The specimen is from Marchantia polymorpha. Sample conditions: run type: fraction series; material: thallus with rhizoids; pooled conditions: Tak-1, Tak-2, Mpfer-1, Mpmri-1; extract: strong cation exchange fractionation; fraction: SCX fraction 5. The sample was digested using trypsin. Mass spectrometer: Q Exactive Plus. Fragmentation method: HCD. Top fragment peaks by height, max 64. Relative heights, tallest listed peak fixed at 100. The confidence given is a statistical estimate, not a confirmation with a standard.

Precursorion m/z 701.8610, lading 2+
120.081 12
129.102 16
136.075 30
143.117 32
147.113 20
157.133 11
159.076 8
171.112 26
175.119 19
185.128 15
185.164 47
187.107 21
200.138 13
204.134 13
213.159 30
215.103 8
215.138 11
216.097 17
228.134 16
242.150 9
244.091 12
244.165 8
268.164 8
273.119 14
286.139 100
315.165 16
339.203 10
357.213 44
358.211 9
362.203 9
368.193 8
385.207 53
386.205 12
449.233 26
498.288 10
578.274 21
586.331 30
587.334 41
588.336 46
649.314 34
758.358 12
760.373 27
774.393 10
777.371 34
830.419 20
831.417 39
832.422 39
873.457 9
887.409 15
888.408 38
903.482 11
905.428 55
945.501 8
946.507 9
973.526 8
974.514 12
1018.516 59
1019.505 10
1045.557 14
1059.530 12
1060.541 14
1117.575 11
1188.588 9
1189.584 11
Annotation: 147.113 is y1 +K, 204.134 is y2 +G, 362.203 is y4 +GT, 449.233 is y5 +S, 578.274 is y6 +Q(deam), 649.314 is y7 +A, 777.371 is y8 +Q, 905.428 is y9 +Q, 1018.516 is y10 +I, 1117.575 is y11 +V, 171.112 is b2 +GL, 286.139 is b3 +D, 385.207 is b4 +V, 498.288 is b5 +I, 129.102 is y1-H2O, 187.107 is y2-NH3, 887.409 is y9-H2O, 888.408 is y9-NH3, 143.117 is a2, 357.213 is a4, 159.076 is GT internal, 185.164 is VI-CO internal, 213.159 is VI internal, 215.103 is DV internal, 216.097 is GTG internal, 242.150 is IQ internal
Best candidate: GLDVIQQAQ(deam)SGTGK 99%
Calculated mass: 1401.7100 Da
Cleavages seen: 11 of 13
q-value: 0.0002
Observed mass: 1401.707 Da
Order taken from the database: G1-L2, G11-T12